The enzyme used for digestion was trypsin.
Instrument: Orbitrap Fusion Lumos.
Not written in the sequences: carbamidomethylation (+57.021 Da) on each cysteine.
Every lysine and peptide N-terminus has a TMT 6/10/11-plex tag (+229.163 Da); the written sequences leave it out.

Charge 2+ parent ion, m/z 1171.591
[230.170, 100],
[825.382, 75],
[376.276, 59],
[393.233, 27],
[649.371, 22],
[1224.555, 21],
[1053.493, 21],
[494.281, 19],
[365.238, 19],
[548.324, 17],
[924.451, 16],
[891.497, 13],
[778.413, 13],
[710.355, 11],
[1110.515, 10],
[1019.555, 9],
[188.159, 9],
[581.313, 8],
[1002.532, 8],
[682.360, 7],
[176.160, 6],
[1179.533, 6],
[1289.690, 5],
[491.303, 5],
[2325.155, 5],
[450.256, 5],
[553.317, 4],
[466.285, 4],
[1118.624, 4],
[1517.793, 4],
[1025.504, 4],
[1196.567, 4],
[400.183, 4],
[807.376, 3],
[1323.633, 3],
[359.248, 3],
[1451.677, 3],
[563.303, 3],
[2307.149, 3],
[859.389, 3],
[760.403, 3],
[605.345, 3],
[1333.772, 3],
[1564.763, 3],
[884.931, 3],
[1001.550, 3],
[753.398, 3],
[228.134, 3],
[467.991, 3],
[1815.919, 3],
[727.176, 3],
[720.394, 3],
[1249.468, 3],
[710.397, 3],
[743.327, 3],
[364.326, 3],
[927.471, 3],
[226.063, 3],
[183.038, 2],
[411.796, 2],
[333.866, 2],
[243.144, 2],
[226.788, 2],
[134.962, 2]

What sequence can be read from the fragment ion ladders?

The neutral mass of the precursor (m/z 1171.591, 2+) is 2341.167 Da.

Stepping through the y ions from the C-terminus, beginning from water plus a proton (19.018):
y1 376.276: +357.258 = K(+229.16)
y2 491.303: +115.027 = D
y3 548.324: +57.021 = G
y4 649.371: +101.047 = T
y5 778.413: +129.042 = E
y6 891.497: +113.084 = L/I
y7 1019.555: +128.058 = Q
y8 1118.624: +99.069 = V
y10 1289.690: +171.066 = a gap consistent with G + N
y12 1517.793: +228.103 = a gap consistent with D + L/I, or E + V, or M + P, or N + N
Interval from the last y ion to the full peptide (MH+): 824.38 = an unread stretch

In the b series, reading runs from the N-terminus and begins at a proton (1.007):
b1 393.233: +392.226 = Y with the terminal +229.16
b2 494.281: +101.048 = T
b3 581.313: +87.032 = S
b4 710.355: +129.042 = E
b5 825.382: +115.027 = D
b6 924.451: +99.069 = V
b7 1053.493: +129.042 = E
b8 1110.515: +57.022 = G
b9 1224.555: +114.040 = N
b10 1323.633: +99.078 = V
b11 1451.677: +128.044 = Q
b12 1564.763: +113.086 = L/I

Record: peptide YTSEDVEGNVQLETGDK, matched; mass 2341.169 Da, calculated. The ladders do not distinguish L from I.

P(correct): 0.99
Annotated peaks: 228.134 (int. VQ); 230.170 (cleaved tag); 359.248 (y1-NH3); 365.238 (a1); 376.276 (y1); 393.233 (b1); 400.183 (int. VEGN); 466.285 (a2); 491.303 (y2); 494.281 (b2); 548.324 (y3); 553.317 (a3); 563.303 (b3-H2O); 581.313 (b3); 649.371 (y4); 682.360 (a4); 710.355 (b4); 760.403 (y5-H2O); 778.413 (y5); 807.376 (b5-H2O); 825.382 (b5); 891.497 (y6); 924.451 (b6); 1001.550 (y7-H2O); 1002.532 (y7-NH3); 1019.555 (y7); 1025.504 (a7); 1053.493 (b7); 1110.515 (b8); 1118.624 (y8); 1196.567 (a9); 1224.555 (b9); 1289.690 (y10); 1323.633 (b10); 1451.677 (b11); 1517.793 (y12); 1564.763 (b12)